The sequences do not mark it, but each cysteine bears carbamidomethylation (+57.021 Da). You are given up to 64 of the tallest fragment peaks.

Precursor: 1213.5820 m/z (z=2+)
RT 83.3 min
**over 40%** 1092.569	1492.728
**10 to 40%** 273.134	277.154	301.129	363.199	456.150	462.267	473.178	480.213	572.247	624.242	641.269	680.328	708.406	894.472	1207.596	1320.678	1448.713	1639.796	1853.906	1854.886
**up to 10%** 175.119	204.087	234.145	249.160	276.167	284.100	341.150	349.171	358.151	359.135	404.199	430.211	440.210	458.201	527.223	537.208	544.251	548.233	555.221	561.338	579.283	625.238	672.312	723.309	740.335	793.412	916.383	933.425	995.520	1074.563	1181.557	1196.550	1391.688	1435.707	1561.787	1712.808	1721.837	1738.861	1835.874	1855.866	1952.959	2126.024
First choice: YLVSQNCIGPLCDLLTVMDSK, probability 0.90
Modifications: only the fixed ones | Chemical formula: C104H172N26O34S3 | Error: -8.1 ppm | Backbone bonds with an ion: 13 of 20 | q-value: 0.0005 | Organism: Psylliodes chrysocephalus | Residues the ladder does not order: Y1-L2, V3-Q5, P10-L11, C12-L14, S20-K21
Matched peaks: 234.145 y(2) | 249.160 a(2) | 277.154 b(2) | 349.171 y(3) | 480.213 y(4) | 579.283 y(5) | 680.328 y(6) | 793.412 y(7) | 1181.557 y(10) | 1391.688 y(12) | 1448.713 y(13) | 1561.787 y(14) | 1721.837 y(15) | 1835.874 y(16)

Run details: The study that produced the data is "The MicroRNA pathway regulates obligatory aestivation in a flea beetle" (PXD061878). In terms of species, the sample is from Psylliodes chrysocephalus. Conditions of this sample: material: whole body, adult females (pool of 4). Cleavage enzyme: trypsin. The fragmentation method was HCD, and the measurements were made on Q Exactive.